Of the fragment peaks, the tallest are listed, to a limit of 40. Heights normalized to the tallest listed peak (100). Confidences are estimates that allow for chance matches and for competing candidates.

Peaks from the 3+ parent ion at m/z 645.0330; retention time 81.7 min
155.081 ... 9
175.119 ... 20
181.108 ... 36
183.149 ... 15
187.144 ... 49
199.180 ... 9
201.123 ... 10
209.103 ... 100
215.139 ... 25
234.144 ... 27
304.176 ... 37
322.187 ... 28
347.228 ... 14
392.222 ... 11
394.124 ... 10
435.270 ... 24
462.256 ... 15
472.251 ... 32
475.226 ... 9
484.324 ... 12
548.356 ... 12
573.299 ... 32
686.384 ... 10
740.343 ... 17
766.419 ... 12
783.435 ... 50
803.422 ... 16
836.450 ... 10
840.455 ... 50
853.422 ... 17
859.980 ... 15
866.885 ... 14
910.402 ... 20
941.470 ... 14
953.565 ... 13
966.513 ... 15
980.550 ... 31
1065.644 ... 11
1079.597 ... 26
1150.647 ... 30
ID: TLIRPPSSQLGPITPAER
Estimated probability: 99%
Molecular formula: C85H145N25O26 | Calculated monoisotopic mass: 1932.0793 Da | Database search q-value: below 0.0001 | Species: Ruegeria pomeroyi | Neutral mass: 1932.077 Da | Residues whose order the peaks leave open: T1-L2, I3-R4, P5-Q9, P15-E17
Fragment matches:
ion	m/z
y1 +R	175.119
y4 +PAE	472.251
y5 +T	573.299
y6 +I	686.384
y7 +P	783.435
y7 2+	392.222
y8 +G	840.455
y16 2+	859.980
b2 +TL	215.139
b4 +IR	484.324
b9	980.550
b11 +LG	1150.647
a2	187.144
GP internal	155.081
Likely also present: HALIIYDDLSK (2+, m/z 644.35): b2 209.103, y2 234.144, b3 322.187, y3 347.228, b4 435.270, y4 462.256, b5 548.356, y6 740.343, b8 941.470, y8 966.513, y9 1079.597

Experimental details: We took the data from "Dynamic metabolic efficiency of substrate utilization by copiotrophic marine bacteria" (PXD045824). Organisms in this study: Alteromonas macleodii and Ruegeria pomeroyi DSS-3. Experimental condition: strain: DSS-3; material: cells; medium: acetate. Enzymatic digestion was performed using trypsin. Mass spectrometer: Orbitrap Fusion.